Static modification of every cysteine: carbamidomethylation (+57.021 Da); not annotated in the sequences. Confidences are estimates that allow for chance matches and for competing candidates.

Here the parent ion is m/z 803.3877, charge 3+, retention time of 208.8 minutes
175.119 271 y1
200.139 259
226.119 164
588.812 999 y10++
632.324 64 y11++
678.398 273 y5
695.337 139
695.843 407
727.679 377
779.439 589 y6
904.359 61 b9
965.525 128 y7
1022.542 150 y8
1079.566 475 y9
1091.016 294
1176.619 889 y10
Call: LGDDMTGVDLGASPGGWTYQLVR 90%
PTMs: none | Formula: C105H162N28O35S | Mass error: -2.7 ppm | Source protein: Ribosomal RNA large subunit methyltransferase M (rlmM, Q88L23) | Residues: 204-226 | Order not fixed by the main ion series: L1-D9, L10-A12, Y19-V22

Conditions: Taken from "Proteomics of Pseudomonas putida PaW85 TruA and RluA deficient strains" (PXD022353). The sample analysed here came from Pseudomonas putida KT2440. The sample: strain: PaW85 (KT2440 isogenic); material: whole cells; genotype: wild type; medium: M9 glucose + casamino acids; time: mid-log phase. Protease used: trypsin. What were the spectra measured on? LTQ Orbitrap XL.